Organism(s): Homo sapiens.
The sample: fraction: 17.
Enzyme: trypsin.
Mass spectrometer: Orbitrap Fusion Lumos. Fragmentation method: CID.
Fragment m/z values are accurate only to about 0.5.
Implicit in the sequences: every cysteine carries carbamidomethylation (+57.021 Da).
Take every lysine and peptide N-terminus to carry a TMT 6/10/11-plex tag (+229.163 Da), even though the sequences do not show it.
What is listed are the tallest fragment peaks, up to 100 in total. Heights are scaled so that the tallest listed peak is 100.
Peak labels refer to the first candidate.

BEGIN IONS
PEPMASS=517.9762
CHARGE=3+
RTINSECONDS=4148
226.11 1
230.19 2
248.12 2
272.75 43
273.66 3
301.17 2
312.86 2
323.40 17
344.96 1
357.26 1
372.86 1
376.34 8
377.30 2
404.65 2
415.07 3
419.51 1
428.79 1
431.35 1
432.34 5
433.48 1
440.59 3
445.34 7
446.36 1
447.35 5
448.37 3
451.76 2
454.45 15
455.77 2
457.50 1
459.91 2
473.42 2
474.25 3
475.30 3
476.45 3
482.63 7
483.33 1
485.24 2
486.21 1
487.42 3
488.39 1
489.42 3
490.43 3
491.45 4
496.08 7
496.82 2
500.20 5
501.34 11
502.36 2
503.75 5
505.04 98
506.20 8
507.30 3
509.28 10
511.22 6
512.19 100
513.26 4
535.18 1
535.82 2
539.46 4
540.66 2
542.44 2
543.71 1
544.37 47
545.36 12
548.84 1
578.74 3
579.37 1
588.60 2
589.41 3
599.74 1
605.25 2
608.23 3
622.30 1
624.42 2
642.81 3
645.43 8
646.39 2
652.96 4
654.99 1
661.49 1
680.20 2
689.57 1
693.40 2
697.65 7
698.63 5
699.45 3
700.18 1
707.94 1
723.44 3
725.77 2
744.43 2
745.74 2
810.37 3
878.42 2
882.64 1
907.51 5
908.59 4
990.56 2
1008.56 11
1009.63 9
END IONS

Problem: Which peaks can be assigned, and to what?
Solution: 272.75: y3++; 323.40: y4++; 376.34: y1; 377.30: y1 iso1; 447.35: y2; 454.45: b6++; 501.34: a3; 505.04: b7++; 544.37: y3; 545.36: y3 iso1; 645.43: y4; 646.39: y4 iso1; 907.51: b6; 1008.56: b7; 1009.63: b7 iso1

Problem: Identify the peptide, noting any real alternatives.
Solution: VSLNTYTPAK
Certainty: near certain

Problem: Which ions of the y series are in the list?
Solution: y1, y2, y3 and y4.

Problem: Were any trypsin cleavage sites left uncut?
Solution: No site was missed.

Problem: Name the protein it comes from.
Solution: Inositol hexakisphosphate and diphosphoinositol-pentakisphosphate kinase 2 (PPIP5K2, O43314), residues 1179 to 1188.

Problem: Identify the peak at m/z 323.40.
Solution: The ion observed at m/z 323.40 is y4++. It represents the last 4 residues (TPAK), charge 2+.